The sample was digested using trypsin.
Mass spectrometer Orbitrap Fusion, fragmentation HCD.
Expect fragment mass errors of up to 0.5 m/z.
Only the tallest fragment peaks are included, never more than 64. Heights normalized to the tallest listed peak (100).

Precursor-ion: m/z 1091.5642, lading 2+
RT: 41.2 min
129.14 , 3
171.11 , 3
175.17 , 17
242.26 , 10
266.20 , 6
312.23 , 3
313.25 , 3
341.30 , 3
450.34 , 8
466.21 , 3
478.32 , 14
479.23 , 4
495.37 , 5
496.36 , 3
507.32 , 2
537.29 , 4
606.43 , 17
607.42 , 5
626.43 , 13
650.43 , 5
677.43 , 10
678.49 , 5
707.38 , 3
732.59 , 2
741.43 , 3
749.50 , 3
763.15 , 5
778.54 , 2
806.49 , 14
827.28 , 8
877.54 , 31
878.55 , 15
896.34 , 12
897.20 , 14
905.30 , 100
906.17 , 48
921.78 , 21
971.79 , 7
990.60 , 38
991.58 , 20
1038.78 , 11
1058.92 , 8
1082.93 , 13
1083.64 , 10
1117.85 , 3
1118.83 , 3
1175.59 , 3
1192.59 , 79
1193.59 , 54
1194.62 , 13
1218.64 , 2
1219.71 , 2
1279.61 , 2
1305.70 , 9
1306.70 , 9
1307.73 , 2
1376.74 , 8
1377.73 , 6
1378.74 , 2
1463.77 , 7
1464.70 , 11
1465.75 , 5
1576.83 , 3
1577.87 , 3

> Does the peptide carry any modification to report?
The answer is no.

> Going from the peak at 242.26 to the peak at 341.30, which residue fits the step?
The gap is 99.04, which matches valine (V), residue mass 99.07.

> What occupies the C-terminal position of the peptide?
R = arginine.

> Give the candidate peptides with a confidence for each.
AVAVHQAEALPGPSLDQWHR - secure

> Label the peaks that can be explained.
175.17: y1
312.23: y2
626.43: y4
741.43: y5
1192.59: y10
1305.70: y11
1376.74: y12
1576.83: y14
921.78: y16 2+
171.11: b2
242.26: b3
341.30: b4
478.32: b5
606.43: b6
677.43: b7
806.49: b8
877.54: b9
990.60: b10
1175.59: y10-NH3
450.34: a5
778.54: a8
1082.93: p-H2O 2+
479.23: b5 isotope
607.42: b6 isotope
678.49: b7 isotope
878.55: b9 isotope
991.58: b10 isotope
1193.59: y10 isotope
1306.70: y11 isotope
1377.73: y12 isotope
1577.87: y14 isotope

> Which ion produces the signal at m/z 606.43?
The identity of the m/z 606.43 peak is b6: the first 6 residues (AVAVHQ), charge 1+.

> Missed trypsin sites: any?
Zero.

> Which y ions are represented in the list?
y1, y2, y4, y5, y10, y11, y12, y14 and y16.

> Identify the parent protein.
ADP-ribosylation factor-like protein 6-interacting protein 4 (Arl6ip4, Q9JM93), residues 120 to 139.